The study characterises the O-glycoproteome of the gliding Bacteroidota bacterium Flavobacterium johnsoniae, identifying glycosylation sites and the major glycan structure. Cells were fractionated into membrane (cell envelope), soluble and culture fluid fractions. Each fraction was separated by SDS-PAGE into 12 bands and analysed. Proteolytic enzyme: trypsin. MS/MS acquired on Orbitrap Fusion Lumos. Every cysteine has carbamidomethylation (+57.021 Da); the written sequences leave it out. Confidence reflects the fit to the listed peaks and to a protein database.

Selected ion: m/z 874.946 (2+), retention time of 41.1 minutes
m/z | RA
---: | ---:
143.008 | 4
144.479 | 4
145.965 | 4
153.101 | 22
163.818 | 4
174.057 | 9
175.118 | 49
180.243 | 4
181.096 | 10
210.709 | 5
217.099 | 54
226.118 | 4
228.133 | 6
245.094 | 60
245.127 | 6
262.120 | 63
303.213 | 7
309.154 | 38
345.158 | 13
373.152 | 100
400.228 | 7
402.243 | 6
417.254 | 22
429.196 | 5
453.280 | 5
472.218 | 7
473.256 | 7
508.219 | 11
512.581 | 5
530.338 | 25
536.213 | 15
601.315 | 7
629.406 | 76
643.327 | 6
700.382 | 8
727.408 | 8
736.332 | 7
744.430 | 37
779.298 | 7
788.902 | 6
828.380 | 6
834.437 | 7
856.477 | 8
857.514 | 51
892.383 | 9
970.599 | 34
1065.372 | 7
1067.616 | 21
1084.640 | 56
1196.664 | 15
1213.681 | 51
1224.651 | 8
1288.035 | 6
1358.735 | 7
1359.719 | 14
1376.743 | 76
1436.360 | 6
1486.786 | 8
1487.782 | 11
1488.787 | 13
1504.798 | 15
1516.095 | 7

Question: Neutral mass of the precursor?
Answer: That works out to 1747.877 Da: (m/z − 1.00728) × 2.

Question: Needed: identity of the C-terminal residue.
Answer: R = arginine.

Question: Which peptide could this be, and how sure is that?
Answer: [+42.0106]-MAQYENLLDVLNKR - 90%

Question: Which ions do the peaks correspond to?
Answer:
b(3)	373.152
y(11)	1376.743
y(5)	629.406
b(2)	245.094
y(9)	1084.640
a(2)	217.099
y(7)	857.514
y(10)	1213.681
y(1)	175.118
y(6)	744.430
y(8)	970.599
y(4)	530.338
y(3)	417.254
y(9)-NH3	1067.616
b(4)	536.213
y(10)-NH3	1196.664
y(12)	1504.798
y(11)-NH3	1359.719
a(3)	345.158
y(12)-NH3 isotope	1488.787
a(4)	508.219
y(12)-NH3	1487.782
b(1)	174.057
b(7)	892.383
y(12)-H2O	1486.786
y(6)-NH3	727.408
y(2)	303.213
y(3)-NH3	400.228
y(11)-H2O	1358.735
b(6)	779.298
NL internal	228.133